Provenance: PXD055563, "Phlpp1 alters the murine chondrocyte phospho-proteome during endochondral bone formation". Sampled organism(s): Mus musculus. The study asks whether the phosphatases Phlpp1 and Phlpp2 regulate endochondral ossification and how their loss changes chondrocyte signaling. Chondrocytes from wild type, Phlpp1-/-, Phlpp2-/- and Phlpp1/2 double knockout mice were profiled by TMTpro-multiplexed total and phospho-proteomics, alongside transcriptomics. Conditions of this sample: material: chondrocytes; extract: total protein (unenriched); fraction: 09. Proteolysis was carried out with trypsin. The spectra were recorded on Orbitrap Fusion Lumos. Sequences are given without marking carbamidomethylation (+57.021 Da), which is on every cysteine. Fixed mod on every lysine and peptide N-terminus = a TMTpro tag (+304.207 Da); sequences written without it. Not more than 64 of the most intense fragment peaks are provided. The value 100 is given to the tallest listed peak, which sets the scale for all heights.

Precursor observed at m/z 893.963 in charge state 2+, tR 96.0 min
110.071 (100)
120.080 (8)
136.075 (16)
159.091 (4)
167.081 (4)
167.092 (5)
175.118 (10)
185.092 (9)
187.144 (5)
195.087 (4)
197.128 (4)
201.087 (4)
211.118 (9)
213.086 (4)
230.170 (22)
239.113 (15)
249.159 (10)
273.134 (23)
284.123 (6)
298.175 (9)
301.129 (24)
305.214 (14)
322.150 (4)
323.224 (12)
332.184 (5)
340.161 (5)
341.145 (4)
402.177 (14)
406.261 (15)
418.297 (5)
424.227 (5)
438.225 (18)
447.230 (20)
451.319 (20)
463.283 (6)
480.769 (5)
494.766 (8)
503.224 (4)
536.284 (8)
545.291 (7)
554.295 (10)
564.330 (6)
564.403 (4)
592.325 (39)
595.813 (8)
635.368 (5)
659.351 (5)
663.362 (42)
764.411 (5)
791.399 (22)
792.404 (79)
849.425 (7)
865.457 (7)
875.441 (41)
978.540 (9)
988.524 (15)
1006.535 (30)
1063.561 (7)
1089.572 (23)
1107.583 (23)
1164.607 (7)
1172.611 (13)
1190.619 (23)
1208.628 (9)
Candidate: TGEAETITTHYLF (0.99)
Mods: only the fixed ones; Molecular formula: C75[13C]7H124N16[15N]2O26; Explained intensity: 67%; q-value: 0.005; Peptide ends: one end was not made by the enzyme
Fragment annotation:
mz,ion
110.071,immonium H
120.080,immonium F
136.075,immonium Y
201.087,int. EA
211.118,int. TH-CO
239.113,int. TH
273.134,int. HY-CO
301.129,int. HY
305.214,tag ion
322.150,int. TTH-H2O
340.161,int. TTH
402.177,int. THY
406.261,b1
463.283,b2
503.224,int. TTHY
564.330,a3
592.325,b3
635.368,a4
663.362,b4
764.411,a5
792.404,b5
875.441,b6-H2O
978.540,a7
988.524,b7-H2O
1006.535,b7
1089.572,b8-H2O
1107.583,b8
1190.619,b9-H2O
1208.628,b9